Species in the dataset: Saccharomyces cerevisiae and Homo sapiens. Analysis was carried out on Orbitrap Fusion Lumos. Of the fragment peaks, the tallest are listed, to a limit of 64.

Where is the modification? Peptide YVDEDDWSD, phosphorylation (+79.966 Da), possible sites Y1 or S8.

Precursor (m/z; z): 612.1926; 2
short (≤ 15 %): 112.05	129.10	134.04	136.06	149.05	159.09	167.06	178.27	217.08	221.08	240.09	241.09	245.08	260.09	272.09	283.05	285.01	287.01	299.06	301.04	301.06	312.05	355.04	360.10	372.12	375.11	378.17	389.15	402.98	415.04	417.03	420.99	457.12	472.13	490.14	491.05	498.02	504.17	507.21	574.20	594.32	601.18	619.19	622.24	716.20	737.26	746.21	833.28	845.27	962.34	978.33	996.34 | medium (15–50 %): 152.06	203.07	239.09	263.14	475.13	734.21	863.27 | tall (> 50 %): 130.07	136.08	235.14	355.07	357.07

The site of modification is S8; the peptide is YVDEDDWS(+79.97)D. For b2+ at 263.14, b3+ at 378.17 and b5+ at 622.24, S8 gives a match and placement on Y1 gives none.

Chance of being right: 99%
Annotation: 235.14 is a2+, 136.08 is immonium Y, 203.07 is y2-H3PO4+, 263.14 is b2+, 863.27 is y7-H3PO4+, 475.13 is internal DEDD, 389.15 is y3-H3PO4+, 360.10 is internal DED, 622.24 is b5+, 619.19 is y5-H3PO4+, 378.17 is b3+, 134.04 is y1+, 159.09 is immonium W, 737.26 is b6+, 504.17 is y4-H3PO4+, 962.34 is y8-H3PO4+, 507.21 is b4+, 301.04 is y2+